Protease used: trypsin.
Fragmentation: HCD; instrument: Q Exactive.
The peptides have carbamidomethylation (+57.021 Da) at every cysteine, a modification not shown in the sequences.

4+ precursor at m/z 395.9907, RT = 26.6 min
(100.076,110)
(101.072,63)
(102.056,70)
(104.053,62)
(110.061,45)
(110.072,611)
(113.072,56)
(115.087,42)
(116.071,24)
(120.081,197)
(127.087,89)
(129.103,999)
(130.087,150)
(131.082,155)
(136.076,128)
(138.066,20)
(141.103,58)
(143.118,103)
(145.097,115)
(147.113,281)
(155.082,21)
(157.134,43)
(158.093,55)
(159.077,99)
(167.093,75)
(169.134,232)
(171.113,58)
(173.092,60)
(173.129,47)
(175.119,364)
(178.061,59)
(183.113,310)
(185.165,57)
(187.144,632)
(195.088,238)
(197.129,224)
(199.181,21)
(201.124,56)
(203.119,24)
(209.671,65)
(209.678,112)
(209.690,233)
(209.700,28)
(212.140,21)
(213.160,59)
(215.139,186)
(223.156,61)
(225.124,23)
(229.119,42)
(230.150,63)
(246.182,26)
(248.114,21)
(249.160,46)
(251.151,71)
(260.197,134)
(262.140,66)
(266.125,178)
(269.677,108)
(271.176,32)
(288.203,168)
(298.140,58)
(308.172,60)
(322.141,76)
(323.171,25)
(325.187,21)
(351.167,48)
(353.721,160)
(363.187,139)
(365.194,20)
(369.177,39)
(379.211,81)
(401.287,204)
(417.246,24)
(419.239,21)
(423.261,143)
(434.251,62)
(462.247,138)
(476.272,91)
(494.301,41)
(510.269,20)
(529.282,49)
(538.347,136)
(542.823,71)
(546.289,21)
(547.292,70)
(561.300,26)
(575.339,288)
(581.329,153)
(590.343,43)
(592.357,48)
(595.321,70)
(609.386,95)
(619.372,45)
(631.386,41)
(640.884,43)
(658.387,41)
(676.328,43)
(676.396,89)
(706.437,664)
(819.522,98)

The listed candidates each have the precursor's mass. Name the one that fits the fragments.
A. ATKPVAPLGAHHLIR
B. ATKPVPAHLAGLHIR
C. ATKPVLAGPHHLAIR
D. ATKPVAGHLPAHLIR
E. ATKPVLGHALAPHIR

Which one? D, ATKPVAGHLPAHLIR. Matched b and y ion counts: 10 for A, 10 for B, 8 for C, 14 for D and 9 for E.

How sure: 99%
Peak labels:
110.072 H immonium
145.097 a2
155.082 b2-H2O
158.093 y1-NH3
173.092 b2
175.119 y1
249.160 b5(2+)
266.125 int(AGH)
269.677 y4(2+)
271.176 y2-NH3
288.203 y2
308.172 int(GHL)
325.187 int(PVAG)
353.721 y6(2+)
365.194 int(VAGH)
379.211 int(AGHL)
401.287 y3
419.239 int(HLPA)
462.247 int(PVAGH)
538.347 y4
542.823 y10(2+)
592.357 y11(2+)
609.386 y5
640.884 y12(2+)
706.437 y6
819.522 y7